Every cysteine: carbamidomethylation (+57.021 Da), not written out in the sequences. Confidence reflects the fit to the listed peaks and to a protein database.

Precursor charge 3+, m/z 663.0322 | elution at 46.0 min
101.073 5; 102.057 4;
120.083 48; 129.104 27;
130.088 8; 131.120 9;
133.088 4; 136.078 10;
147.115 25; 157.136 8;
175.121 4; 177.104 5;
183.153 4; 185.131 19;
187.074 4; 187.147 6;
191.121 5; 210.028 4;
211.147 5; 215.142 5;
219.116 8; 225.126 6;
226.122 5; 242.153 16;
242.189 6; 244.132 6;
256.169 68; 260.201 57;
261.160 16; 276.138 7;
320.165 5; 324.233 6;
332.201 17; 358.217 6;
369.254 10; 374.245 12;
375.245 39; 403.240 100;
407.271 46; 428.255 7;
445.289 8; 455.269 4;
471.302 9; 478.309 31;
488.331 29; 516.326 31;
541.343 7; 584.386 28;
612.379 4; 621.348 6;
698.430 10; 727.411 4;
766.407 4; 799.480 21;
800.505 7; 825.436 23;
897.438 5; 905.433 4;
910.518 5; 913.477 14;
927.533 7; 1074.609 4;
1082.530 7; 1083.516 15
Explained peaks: int AIA (256.169), imm(F) (120.083), y5+ (584.386), y1-H2O+ (129.104), y1+ (147.115), y7+ (799.480), y2+ (261.160), b9+ (913.477), y3+ (374.245), y6+ (698.430), y1-NH3+ (130.088), b5+ (541.343), b4+ (428.255), y8+ (927.533), int PIL (324.233), y2-NH3+ (244.132), y8-NH3+ (910.518), imm(Q) (101.073), b6+ (612.379), b7+ (727.411), imm(E) (102.057), y8-H2O++ (455.269), y9+ (1074.609)
Candidate sequences: {"IDKAIADGEFQTNPILNK": "high"}
Elemental formula: C88H143N23O29; Calculated monoisotopic mass: 1986.0422 Da; Mass error: +16.4 ppm; Share of listed intensity explained: 36%; Bond coverage: 12 of 17; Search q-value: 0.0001; Observed mass: 1986.075 Da; Order taken from the database: I1-A4, G8-E9, P14-I15

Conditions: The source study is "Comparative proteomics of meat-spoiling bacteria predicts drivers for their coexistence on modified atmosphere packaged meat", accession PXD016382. Sample conditions: material: bacterial cells; medium: meat simulation medium; time: exponential growth phase. Digestion protease: trypsin. Run on Q Exactive HF-X, fragmented with HCD.